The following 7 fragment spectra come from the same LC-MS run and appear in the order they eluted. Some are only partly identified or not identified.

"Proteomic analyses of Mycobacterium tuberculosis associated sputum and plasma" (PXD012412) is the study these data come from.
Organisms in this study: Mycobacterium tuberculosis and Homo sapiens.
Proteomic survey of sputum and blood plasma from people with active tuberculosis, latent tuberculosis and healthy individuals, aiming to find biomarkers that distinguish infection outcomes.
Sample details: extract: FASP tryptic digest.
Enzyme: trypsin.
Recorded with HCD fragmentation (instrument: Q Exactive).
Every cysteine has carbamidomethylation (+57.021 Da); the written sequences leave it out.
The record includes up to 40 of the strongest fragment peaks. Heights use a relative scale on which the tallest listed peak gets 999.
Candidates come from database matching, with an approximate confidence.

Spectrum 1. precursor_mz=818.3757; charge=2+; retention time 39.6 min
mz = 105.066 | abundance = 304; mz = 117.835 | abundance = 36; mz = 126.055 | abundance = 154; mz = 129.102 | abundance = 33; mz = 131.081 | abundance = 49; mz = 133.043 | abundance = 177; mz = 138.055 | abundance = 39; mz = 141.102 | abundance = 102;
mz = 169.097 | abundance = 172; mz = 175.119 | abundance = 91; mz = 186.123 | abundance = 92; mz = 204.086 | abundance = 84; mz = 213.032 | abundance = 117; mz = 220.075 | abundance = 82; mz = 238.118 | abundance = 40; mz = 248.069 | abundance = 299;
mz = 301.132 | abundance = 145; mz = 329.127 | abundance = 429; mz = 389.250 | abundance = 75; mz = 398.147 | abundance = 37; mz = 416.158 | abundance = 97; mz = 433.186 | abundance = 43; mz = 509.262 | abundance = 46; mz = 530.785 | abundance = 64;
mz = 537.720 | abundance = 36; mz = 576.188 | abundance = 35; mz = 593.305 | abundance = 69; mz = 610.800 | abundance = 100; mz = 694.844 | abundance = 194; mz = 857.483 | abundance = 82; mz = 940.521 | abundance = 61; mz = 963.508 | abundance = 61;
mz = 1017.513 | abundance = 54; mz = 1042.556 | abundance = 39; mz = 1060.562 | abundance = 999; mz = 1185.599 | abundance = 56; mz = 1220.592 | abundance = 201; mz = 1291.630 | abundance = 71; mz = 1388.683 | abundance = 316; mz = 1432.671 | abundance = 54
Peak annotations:
ion	m/z
y1	175.119
y3	389.250
y7	963.508
y8	1060.562
y8(2+)	530.785
y9	1220.592
y9(2+)	610.800
y10	1291.630
y11	1388.683
y11(2+)	694.844
b2	248.069
b4	416.158
b5	576.188
y8-H2O	1042.556
b4-H2O	398.147
a2	220.075
int(PA-CO)	141.102
int(PA)	169.097
int(CPA)	329.127
imm C(cam)	133.043
Match: SCPACPGSN[HexNAc]ITIR (prob. 0.75); else SCPACPGS[HexNAc]NITIR (prob. 0.15)
The doubt is over which residue is modified.
From protein: Myeloperoxidase (MPO, P05164) | Organism: Homo sapiens

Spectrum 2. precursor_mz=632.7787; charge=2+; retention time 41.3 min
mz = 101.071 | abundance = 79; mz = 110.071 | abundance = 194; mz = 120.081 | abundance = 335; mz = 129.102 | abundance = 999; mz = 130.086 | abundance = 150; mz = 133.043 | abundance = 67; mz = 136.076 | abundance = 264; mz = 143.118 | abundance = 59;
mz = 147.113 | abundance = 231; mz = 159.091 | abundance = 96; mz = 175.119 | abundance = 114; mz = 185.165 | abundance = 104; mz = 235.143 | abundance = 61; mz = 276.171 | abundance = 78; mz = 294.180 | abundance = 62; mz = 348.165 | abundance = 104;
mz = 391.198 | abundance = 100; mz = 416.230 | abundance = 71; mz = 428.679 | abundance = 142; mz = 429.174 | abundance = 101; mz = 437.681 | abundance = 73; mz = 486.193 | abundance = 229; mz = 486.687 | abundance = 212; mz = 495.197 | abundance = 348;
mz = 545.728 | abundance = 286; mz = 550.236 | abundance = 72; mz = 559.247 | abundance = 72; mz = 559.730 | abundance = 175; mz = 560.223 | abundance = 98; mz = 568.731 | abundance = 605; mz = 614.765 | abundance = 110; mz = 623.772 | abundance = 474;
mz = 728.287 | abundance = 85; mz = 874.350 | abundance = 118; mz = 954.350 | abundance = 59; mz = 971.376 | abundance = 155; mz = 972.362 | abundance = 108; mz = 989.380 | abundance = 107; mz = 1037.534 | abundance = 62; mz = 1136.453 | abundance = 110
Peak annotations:
ion	m/z
y1	147.113
y2	294.180
y7	874.350
y7(2+)	437.681
y8	989.380
y8(2+)	495.197
y9(2+)	559.247
b2	276.171
b3	391.198
b6	728.287
b7(2+)	429.174
b8	971.376
b8(2+)	486.193
b9(2+)	559.730
y1-H2O	129.102
y1-NH3	130.086
y7-H2O(2+)	428.679
y8-NH3	972.362
y8-NH3(2+)	486.687
y9-H2O(2+)	550.236
b8-NH3	954.350
precursor-H2O(2+)	623.772
imm F	120.081
Match: FKDLGEENFK + a calcium ion in place of two protons (+37.947 Da) (site open) (prob. 0.90)
From protein: Albumin (ALB, P02768) | Organism: Homo sapiens

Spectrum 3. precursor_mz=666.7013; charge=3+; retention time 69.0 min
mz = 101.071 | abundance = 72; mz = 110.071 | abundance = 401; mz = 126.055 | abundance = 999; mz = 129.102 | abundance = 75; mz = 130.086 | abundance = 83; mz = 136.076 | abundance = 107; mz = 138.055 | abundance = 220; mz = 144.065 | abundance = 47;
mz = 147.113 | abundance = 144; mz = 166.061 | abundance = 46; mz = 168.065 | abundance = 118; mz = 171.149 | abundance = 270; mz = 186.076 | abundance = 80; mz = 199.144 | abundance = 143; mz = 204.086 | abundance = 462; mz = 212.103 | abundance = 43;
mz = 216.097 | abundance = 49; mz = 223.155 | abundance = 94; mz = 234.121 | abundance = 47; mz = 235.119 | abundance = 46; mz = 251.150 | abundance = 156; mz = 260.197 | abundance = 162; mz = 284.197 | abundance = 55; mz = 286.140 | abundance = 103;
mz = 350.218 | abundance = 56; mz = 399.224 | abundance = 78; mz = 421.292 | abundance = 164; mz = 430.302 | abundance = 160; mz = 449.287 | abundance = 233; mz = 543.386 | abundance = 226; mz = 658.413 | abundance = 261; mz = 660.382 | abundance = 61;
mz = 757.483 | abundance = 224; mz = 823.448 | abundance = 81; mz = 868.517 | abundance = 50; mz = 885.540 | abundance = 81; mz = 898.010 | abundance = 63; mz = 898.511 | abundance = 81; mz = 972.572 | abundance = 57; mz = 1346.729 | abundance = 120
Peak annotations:
ion	m/z
y1	147.113
y2	260.197
y4	430.302
y5	543.386
y6	658.413
y7	757.483
y8	885.540
b2	199.144
b4	449.287
b6	660.382
b7	823.448
y1-H2O	129.102
y1-NH3	130.086
y8-NH3	868.517
a2	171.149
a4	421.292
int(PN)	212.103
int(LH-CO)	223.155
int(HP)	235.119
int(LH)	251.150
int(IGL)	284.197
int(DIG)	286.140
int(VLH)	350.218
int(DIGL)	399.224
imm Q	101.071
imm H	110.071
imm Y	136.076
Match: VVLHPNYS[HexNAc]QVDIGLIK (prob. 0.65); else VVLHPN[HexNAc]YSQVDIGLIK (prob. 0.20)
The doubt is over which residue is modified.

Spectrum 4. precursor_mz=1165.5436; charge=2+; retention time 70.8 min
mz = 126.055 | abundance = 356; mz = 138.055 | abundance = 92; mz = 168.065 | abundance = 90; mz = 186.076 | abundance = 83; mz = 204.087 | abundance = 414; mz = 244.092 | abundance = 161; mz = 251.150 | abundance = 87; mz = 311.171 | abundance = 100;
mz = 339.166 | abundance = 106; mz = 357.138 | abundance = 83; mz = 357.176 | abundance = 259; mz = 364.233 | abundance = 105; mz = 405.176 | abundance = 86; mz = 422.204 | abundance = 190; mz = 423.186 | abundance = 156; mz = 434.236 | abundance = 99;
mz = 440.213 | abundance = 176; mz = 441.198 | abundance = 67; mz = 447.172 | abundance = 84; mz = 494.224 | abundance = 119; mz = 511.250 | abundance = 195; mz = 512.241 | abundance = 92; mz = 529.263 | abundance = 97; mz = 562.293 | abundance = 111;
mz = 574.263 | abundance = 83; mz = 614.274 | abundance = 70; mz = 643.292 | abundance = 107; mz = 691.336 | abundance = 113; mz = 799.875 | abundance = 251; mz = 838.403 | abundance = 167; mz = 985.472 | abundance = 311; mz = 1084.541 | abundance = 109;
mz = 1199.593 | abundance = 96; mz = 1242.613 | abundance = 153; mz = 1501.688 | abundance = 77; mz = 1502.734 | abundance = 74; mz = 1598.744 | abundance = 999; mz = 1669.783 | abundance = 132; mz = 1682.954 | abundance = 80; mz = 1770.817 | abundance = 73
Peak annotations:
ion	m/z
y4	434.236
y5	562.293
y6	691.336
y7	838.403
y8	985.472
y9	1084.541
y11	1242.613
y14	1501.688
y15	1598.744
y15(2+)	799.875
y16	1669.783
b2	244.092
b3	357.176
b3-H2O	339.166
b4-H2O	643.292
int(PGSD)	357.138
int(FEQ)	405.176
Match: ENLT[HexNAc]APGSDSAVFFEQGTTR (prob. 0.85)
From protein: Ceruloplasmin (CP, P00450) | Organism: Homo sapiens | Stretches of unproven order: E1-N2, G7-D9, S10-A11, G17-R20

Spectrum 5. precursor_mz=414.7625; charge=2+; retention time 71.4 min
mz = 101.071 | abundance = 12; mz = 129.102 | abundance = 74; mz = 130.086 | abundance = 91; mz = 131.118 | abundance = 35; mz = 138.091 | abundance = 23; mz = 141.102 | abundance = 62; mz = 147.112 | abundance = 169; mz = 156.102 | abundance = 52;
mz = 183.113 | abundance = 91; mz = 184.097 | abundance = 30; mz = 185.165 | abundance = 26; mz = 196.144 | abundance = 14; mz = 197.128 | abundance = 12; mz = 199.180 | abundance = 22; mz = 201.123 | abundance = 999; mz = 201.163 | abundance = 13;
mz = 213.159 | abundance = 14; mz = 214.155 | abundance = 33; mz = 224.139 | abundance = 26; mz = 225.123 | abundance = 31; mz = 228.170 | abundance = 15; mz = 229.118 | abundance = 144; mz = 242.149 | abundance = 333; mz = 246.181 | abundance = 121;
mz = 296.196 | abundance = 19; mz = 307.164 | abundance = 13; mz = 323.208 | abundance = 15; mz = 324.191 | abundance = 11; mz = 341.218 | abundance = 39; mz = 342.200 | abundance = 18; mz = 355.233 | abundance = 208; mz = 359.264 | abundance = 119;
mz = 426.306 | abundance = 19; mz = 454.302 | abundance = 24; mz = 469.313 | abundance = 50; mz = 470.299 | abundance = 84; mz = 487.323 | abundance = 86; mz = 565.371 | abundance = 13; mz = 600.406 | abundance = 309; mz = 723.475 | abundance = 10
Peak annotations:
ion	m/z
y1	147.112
y2	246.181
y3	359.264
y4	487.323
y5	600.406
b2	229.118
b3	342.200
y1-H2O	129.102
y1-NH3	130.086
y2-H2O	228.170
y4-H2O	469.313
y4-NH3	470.299
b3-H2O	324.191
a2	201.123
int(LV-CO)	185.165
int(LV)	213.159
int(LQ-CO)	214.155
int(LQ)	242.149
int(QLV)	341.218
int(LLQ)	355.233
int(LQLV)	454.302
imm Q	101.071
Match: DLLQLVK (prob. 0.95)
Stretches of unproven order: D1-L2

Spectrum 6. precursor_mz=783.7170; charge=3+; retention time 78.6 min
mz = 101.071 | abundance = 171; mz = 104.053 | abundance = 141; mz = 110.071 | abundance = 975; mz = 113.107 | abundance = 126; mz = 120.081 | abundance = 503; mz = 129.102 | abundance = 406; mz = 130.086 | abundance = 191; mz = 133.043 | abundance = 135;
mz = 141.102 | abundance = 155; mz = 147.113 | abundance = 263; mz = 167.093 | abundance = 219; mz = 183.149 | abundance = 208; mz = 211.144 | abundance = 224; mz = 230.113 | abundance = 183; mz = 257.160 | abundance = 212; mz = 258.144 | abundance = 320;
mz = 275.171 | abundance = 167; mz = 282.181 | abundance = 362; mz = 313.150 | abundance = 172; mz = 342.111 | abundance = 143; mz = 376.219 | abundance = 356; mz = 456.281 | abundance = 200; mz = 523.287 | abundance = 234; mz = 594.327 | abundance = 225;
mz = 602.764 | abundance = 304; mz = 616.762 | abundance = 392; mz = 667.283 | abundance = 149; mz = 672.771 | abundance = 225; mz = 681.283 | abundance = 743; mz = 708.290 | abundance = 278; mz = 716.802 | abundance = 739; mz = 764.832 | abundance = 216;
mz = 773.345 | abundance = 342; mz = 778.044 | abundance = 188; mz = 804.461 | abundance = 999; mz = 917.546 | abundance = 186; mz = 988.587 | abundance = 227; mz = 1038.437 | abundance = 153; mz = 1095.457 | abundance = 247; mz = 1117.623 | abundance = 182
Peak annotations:
ion	m/z
y1	147.113
y2	275.171
y3	376.219
y4	523.287
y5	594.327
y7	804.461
y8	917.546
y9	988.587
y10	1117.623
b9	1038.437
b10	1095.457
b11(2+)	616.762
b12(2+)	681.283
b13(2+)	716.802
b14(2+)	773.345
y1-H2O	129.102
y1-NH3	130.086
y2-H2O	257.160
y2-NH3	258.144
b12-NH3(2+)	672.771
b13-NH3(2+)	708.290
b14-NH3(2+)	764.832
precursor-NH3(3+)	778.044
int(LP-CO)	183.149
int(LP)	211.144
int(TQ)	230.113
int(ALP)	282.181
imm Q	101.071
imm M	104.053
imm H	110.071
imm F	120.081
imm C(cam)	133.043
Match: KGE[Dehydrated]TFSCM[Oxidation]VGHEALPLAFTQK (prob. 0.55); else KGETFS[Dehydrated]CM[Oxidation]VGHEALPLAFTQK (prob. 0.15); else KGET[Dehydrated]FSCM[Oxidation]VGHEALPLAFTQK (prob. 0.15)
The doubt is over which residue is modified.

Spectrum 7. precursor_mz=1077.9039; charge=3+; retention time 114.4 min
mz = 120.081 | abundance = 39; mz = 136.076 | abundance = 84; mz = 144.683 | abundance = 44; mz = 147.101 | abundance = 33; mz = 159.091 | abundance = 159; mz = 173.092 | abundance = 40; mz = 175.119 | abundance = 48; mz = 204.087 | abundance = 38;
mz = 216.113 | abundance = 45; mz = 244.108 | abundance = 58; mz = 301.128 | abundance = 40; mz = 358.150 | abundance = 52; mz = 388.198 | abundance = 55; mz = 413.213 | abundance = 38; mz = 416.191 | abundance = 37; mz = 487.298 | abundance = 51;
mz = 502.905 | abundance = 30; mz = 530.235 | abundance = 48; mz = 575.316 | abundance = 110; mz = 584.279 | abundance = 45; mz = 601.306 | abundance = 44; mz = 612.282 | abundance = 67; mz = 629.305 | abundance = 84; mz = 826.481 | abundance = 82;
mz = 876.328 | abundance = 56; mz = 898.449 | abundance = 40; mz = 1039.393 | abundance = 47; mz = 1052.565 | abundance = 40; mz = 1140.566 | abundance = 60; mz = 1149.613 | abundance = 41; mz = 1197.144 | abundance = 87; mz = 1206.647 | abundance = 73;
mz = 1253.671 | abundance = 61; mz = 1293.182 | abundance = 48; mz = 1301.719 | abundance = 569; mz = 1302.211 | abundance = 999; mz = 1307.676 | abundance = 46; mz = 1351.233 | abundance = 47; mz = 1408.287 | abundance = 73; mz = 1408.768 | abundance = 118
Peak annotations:
ion	m/z
y1	175.119
y5	487.298
y8	826.481
y10	1052.565
y11	1149.613
y11(2+)	575.316
y12	1206.647
y13	1307.676
y22(2+)	1197.144
y23(2+)	1253.671
y24(2+)	1302.211
y26(2+)	1408.768
b2	173.092
b4	416.191
b5	530.235
b6	629.305
y24-H2O(2+)	1293.182
b6-NH3	612.282
a4	388.198
a6	601.306
int(GW-CO)	216.113
int(GW)	244.108
int(WN)	301.128
int(GWN)	358.150
imm F	120.081
imm W	159.091
Match: TAGWNVPIGTLRPFLN[Deamidated]WTGPPEPIEAAVAR (prob. 0.75)